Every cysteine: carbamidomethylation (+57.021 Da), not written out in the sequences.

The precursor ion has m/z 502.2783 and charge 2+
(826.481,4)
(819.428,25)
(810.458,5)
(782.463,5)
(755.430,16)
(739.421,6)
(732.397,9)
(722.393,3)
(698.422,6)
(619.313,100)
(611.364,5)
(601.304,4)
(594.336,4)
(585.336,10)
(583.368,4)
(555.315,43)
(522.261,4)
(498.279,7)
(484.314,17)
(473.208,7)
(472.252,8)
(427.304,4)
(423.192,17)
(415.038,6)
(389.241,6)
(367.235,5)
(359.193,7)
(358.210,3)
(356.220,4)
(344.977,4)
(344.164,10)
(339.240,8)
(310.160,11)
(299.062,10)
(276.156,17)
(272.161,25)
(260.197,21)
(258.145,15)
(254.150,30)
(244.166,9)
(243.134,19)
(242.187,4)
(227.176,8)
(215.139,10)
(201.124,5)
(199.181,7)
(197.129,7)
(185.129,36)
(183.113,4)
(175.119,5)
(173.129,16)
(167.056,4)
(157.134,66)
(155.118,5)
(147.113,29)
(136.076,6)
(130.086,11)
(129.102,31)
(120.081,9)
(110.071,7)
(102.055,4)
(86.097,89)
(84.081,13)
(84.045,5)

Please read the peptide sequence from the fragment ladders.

Precursor at m/z 502.2783 and 2+, hence neutral mass 1002.542 Da.

Reading from the C-terminal end, the y series starts at water plus a proton (19.018):
y1 147.113: +128.095 = K
y2 276.156: +129.043 = E
y3 423.192: +147.036 = M(+15.99)
y4 522.261: +99.069 = V
y5 619.313: +97.052 = P
y6 732.397: +113.084 = L/I
y7 819.428: +87.031 = S
Step from the last y ion to MH+: 184.12 = tentatively A + L/I, order unknown

We read the b series from the N-terminus, starting from a proton (1.007):
b2 185.129: +184.122 = tentatively A + L/I, order unknown
b3 272.161: +87.032 = S

These singly charged ions give only part of the sequence: [gap 184.122]SLPVM(+15.99)EK. L = Leu or Ile.

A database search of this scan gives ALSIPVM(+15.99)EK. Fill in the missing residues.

AL weighs 184.121, for the gap of 184.122.
Its calculated mass is 1002.542 Da, and the precursor gives 1002.542.

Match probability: 0.99
Assigned peaks: y1 at 147.113, y2 at 276.156, y3 at 423.192, y4 at 522.261, y5 at 619.313, y5^2 at 310.160, y6 at 732.397, y7 at 819.428, b2 at 185.129, b3 at 272.161, y1-18 at 129.102, y1-17 at 130.086, y2-18 at 258.145, y3-64 at 359.193, y5-64 at 555.315, y5-18 at 601.304, y7-64 at 755.430, b3-18 at 254.150, b4-18 at 367.235, a2 at 157.134, a3 at 244.166, int(LS-28) at 173.129, int(LS-18) at 183.113, int(PV) at 197.129, int(LS) at 201.124, int(PVM(+15.99)) at 344.164, int(PVM(+15.99)E) at 473.208, immonium E-18 at 84.045, immonium K-17 at 84.081, immonium L/I at 86.097, immonium E at 102.055